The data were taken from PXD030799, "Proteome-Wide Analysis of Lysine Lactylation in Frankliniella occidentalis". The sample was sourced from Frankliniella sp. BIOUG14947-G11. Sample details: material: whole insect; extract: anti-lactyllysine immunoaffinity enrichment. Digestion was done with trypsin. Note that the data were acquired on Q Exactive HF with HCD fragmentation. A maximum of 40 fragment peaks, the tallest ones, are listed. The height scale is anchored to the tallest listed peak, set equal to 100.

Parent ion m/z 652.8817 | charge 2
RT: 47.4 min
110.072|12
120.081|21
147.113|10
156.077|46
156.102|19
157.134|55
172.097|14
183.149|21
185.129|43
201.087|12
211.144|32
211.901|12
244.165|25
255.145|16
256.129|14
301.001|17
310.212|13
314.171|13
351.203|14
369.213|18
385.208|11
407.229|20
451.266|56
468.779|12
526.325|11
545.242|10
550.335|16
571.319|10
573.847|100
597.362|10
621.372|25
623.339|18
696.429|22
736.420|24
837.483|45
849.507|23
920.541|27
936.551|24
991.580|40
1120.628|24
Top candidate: LAEAK[Lactyl]VLYGLR
P(correct): 40%
Could also be: another sequence or form (60%)
Annotated peaks: a2 (157.134) | b2 (185.129) | b3 (314.171) | b4 (385.208) | y5 (621.372) | y9 (1120.628)